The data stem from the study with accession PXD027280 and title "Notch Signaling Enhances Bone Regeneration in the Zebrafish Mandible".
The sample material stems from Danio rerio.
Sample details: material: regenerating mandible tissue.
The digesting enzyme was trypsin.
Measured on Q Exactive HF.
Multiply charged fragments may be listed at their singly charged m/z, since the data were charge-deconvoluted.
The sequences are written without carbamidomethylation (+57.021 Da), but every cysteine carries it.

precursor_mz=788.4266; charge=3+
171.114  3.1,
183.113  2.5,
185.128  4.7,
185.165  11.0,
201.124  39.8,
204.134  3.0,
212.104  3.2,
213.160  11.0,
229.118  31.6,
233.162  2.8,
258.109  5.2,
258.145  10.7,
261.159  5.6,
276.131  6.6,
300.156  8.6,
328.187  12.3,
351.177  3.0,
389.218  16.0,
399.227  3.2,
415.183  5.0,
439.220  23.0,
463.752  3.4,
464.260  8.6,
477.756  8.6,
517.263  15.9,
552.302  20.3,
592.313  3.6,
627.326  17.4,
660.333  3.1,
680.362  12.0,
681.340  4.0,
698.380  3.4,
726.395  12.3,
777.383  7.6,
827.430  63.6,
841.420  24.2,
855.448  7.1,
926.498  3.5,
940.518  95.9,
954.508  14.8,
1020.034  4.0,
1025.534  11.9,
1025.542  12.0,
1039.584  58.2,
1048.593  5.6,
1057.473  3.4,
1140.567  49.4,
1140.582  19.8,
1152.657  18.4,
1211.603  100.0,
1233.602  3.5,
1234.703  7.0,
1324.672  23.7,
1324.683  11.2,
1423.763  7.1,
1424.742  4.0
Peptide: VNHLYVDLADALVIFQLYEK
How sure: 99%
Elemental formula: C112H171N25O31; Theoretical neutral mass: 2362.2573 Da; Explained intensity: 82%; Bond coverage: 15 of 19; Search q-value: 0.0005; Stretches of unproven order: V1-H3, Y18-K20
Ions assigned: 1211.603 b11, 940.518 y7, 827.430 y6, 1039.584 y8, 1140.567 b10, 201.124 internal-DL-CO, 229.118 internal-DL, 841.420 b7, 439.220 y3, 552.302 y4, 1152.657 y9, 627.326 b5, 389.218 internal-IFQ, 954.508 b8, 328.187 internal-VDL, 726.395 b6, 1025.542 b9, 680.362 y5, 1324.683 b12, 185.165 internal-LV-CO, 213.160 internal-LV, 258.145 y2-H2O, 464.260 b4, 300.156 internal-DLA, 477.756 b8²⁺, 1423.763 b13, 261.159 internal-IF, 258.109 internal-ADA, 415.183 internal-DLAD, 185.128 internal-LA, 399.227 internal-VDLA, 351.177 b3